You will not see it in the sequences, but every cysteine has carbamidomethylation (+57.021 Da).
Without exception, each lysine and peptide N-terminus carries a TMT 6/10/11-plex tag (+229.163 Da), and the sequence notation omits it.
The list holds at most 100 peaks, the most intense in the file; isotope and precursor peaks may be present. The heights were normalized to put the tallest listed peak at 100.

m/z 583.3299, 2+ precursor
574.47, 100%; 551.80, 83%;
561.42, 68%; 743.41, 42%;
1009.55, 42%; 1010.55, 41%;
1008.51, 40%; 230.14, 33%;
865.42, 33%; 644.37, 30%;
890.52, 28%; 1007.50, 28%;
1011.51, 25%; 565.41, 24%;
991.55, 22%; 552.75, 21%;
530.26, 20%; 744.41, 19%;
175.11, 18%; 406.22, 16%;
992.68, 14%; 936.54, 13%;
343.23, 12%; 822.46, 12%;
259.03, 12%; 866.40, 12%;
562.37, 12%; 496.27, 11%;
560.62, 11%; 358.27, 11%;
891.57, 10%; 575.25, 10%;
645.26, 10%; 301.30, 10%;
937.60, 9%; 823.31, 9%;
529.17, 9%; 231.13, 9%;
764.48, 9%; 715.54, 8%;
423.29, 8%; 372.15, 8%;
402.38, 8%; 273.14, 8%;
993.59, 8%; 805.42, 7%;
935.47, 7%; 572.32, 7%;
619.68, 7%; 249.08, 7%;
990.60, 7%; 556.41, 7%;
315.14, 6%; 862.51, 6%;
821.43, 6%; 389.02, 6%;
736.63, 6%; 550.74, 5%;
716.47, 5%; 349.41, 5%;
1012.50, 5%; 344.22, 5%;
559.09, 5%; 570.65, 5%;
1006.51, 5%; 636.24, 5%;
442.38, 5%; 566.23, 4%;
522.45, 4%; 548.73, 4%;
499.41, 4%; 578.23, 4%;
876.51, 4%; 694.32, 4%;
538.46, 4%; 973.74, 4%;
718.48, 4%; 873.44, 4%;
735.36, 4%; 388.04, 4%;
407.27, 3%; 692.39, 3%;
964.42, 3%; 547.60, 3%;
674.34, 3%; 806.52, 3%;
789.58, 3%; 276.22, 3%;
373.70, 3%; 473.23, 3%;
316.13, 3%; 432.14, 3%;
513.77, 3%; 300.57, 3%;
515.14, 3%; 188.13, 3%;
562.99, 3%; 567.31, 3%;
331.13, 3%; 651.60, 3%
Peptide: ATQNVFTR (confidence 99%)
Modifications: only the fixed ones
Molecular formula: C48[13C]4H85N14[15N]O15
Explained intensity: 35%
Backbone bonds with an ion: 7 of 7
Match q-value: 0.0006
From protein: Microtubule-actin cross-linking factor 1, isoforms 1/2/3/4/5 (MACF1, Q9UPN3)
Location: 3358-3365
Taxon: Homo sapiens
Observed mass: 1164.645 Da
Peak identities:
| m/z | ion |
|---|---|
| 175.11 | y1 +R |
| 276.22 | y2 +T |
| 423.29 | y3 +F |
| 764.48 | y6 +QNV |
| 865.42 | y7 +T |
| 301.30 | b1 +A |
| 402.38 | b2 +T |
| 530.26 | b3 +Q |
| 644.37 | b4 +N |
| 743.41 | b5 +V |
| 890.52 | b6 +F |
| 991.55 | b7 +T |
| 406.22 | y3-NH3 |
| 873.44 | b6-NH3 |
| 273.14 | a1 |
| 862.51 | a6 |
| 574.47 | parent-H2O^2+ |
| 407.27 | y3-NH3 isotope |
| 645.26 | b4 isotope |
| 744.41 | b5 isotope |
| 866.40 | y7 isotope |
| 891.57 | b6 isotope |
| 992.68 | b7 isotope |

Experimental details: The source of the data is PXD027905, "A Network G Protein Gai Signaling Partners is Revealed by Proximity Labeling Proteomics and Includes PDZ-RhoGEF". The sample material stems from Homo sapiens. Reduction with DTT, chloroacetamide alkylation, trypsin digestion, C18 desalting, TMT10plex labeling, pooled, high-pH reversed-phase fractionation into 8 fractions; nano-LC C18 50 cm, Orbitrap Fusion, multinotch SPS-MS3 quantitation. Peptides were produced with trypsin as the protease. These are CID spectra acquired on Orbitrap Fusion. Fragment tolerance: 0.5 m/z.